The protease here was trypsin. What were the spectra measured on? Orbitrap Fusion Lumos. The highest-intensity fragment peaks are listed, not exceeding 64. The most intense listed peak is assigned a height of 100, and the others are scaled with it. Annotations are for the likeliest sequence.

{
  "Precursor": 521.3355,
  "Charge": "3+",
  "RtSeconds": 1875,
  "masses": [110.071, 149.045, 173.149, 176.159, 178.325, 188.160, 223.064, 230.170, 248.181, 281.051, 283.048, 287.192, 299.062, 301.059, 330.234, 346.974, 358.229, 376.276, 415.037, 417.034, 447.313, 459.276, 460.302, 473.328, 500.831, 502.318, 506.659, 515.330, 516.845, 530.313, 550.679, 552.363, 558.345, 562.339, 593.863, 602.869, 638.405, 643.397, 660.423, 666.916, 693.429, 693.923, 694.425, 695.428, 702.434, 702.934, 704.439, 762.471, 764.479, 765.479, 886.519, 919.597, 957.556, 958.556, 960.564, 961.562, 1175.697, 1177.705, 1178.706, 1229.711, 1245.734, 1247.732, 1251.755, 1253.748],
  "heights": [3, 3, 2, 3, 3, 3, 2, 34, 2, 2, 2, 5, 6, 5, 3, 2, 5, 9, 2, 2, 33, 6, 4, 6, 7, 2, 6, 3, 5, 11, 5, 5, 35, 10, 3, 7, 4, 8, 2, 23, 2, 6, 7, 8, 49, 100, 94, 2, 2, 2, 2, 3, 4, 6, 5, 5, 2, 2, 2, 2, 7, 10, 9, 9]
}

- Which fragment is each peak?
  376.28 (y1 +K[TMT6plex]), 447.31 (y2 +A), 562.34 (y3 +D), 919.60 (y4 +K[TMT6plex]), 460.30 (y4²⁺), 516.85 (y5²⁺ +I), 552.36 (y6²⁺ +A), 638.41 (y8²⁺ +AT), 287.19 (b1 +[TMT6plex]-G), 358.23 (b2 +A), 459.28 (b3 +T), 530.31 (b4 +A), 643.40 (b5 +I), 500.83 (b6²⁺ +K[TMT6plex]), 558.35 (b7²⁺ +D), 593.86 (b8²⁺ +A), 330.23 (a2), 502.32 (a4), 515.33 (precursor-H2O³⁺), 230.17 (tag ion)

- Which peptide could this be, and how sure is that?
    [TMT6plex]-GATAIK[TMT6plex]DAK[TMT6plex] (prob. 0.99)